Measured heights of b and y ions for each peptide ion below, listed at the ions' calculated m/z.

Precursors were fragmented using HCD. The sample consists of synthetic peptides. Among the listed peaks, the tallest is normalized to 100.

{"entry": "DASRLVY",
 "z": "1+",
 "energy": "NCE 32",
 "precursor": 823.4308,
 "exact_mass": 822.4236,
 "peak_mz": [182.081,187.071,274.103,281.150,430.204,543.289,550.335,637.367,642.357,708.404],
 "intensity": [4,9,8,3,40,18,4,5,32,100],
 "label": ["y1","b2","b3","y2","b4","b5","y4","y5","b6","y6"]}

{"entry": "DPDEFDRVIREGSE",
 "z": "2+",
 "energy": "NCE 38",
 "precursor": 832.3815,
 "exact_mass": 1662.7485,
 "peak_mz": [148.060,213.087,235.092,328.114,457.157,473.259,530.773,577.258,604.225,604.307,668.828,690.342,726.342,774.868,789.410,945.511],
 "intensity": [7,12,5,6,3,28,2,5,2,19,40,7,6,100,9,3],
 "label": ["y1","b2","y2","b3","b4","y8++","y9++","y5","b5","y10++","y11++","y6","y12++","y13++","y7","y8"]}

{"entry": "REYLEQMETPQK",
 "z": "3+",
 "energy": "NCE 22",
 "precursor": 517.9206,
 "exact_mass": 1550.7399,
 "peak_mz": [147.113,275.171,281.653,286.151,301.661,346.174,367.181,372.224,410.203,431.210,449.214,473.272,475.724,495.732,540.245,562.298,590.769,602.314,639.295,691.341,733.355,819.400,861.413,950.440,990.456,1079.483,1180.530],
 "intensity": [11,2,8,3,2,27,14,28,18,18,48,39,8,1,4,100,6,71,2,86,81,58,28,7,1,3,3],
 "label": ["y1","y2","b4++","b2","y5++","b5++","y6++","y3","b6++","y7++","b3","y4","b7++","y8++","b8++","b4","b9++","y5","b10++","b5","y6","b6","y7","b7","y8","b8","b9"]}

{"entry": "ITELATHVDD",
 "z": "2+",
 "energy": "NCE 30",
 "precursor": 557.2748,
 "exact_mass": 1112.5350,
 "peak_mz": [134.045,215.139,249.072,329.146,344.182,348.140,457.266,485.199,490.756,500.733,586.247,657.284,770.368,865.478,899.411,980.505,1000.458],
 "intensity": [8,90,12,3,28,3,4,35,3,8,36,57,59,3,100,3,74],
 "label": ["y1","b2","y2","y6++","b3","y3","b4","y4","b9++","y9++","y5","y6","y7","b8","y8","b9","y9"]}

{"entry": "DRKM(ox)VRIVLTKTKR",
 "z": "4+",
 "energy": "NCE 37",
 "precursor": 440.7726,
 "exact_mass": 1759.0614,
 "peak_mz": [175.119,202.634,266.682,272.135,303.214,317.206,373.748,401.721,404.262,458.263,507.797,529.324,532.357,564.340,614.863,633.404,678.911],
 "intensity": [75,7,3,5,26,2,3,12,100,9,31,2,38,12,6,13,3],
 "label": ["y1","y3++","y4++","b2","y2","y5++","y6++","b6++","y3","b7++","b8++","b13+++","y4","b9++","b10++","y5","b11++"]}

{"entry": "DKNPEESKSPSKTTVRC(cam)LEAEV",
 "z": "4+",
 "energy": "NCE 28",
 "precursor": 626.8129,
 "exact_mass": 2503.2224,
 "peak_mz": [118.086,244.129,247.129,292.637,318.166,358.172,447.209,455.225,464.722,538.774,584.267,595.643,648.986,664.328,686.681,713.310,716.360,729.695,745.388,753.374,754.374,788.904,796.388,797.072,800.342,852.951,928.437,972.976,1094.039,1129.558],
 "intensity": [89,60,10,1,6,50,2,1,2,3,6,2,6,10,9,9,9,64,3,100,17,7,97,71,3,3,2,4,3,4],
 "label": ["y1","b2","y2","b5++","y3","b3","y4","b4","b8++","y9++","b5","b16+++","b17+++","b12++","b18+++","b6","y19+++","b19+++","y13++","b20+++","y20+++","y14++","b21+++","y21+++","b7","y15++","b8","b17++","b19++","b20++"]}

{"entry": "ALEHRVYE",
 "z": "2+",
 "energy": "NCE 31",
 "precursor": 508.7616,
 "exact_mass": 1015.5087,
 "peak_mz": [148.060,185.128,304.169,311.124,314.171,352.180,353.703,416.701,435.235,451.230,473.243,566.293,607.331,703.352,706.399,832.395,869.463,945.479],
 "intensity": [11,31,10,16,2,30,11,18,10,2,23,22,13,80,11,100,4,7],
 "label": ["y1","b2","b5++","y2","b3","y5++","b6++","y6++","b7++","b4","y7++","y4","b5","y5","b6","y6","b7","y7"]}

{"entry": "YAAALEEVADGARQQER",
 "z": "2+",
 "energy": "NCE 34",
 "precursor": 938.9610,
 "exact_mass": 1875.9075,
 "peak_mz": [175.119,235.108,304.162,306.145,377.182,432.220,480.236,490.266,560.279,565.289,619.309,629.810,694.332,748.351,750.874,786.392,821.911,844.438,847.420,857.429,918.457,1030.502,1033.484,1129.571,1317.643,1387.656,1702.803],
 "intensity": [52,41,5,63,38,8,5,10,13,32,14,30,11,13,13,13,19,100,10,11,5,6,17,3,8,6,13],
 "label": ["y1","b2","y2","b3","b4","y3","y8++","b5","y4","y10++","b6","y11++","y12++","b7","y13++","y14++","y15++","y7","b8","y16++","b9","y9","b10","y10","b13","y12","b16"]}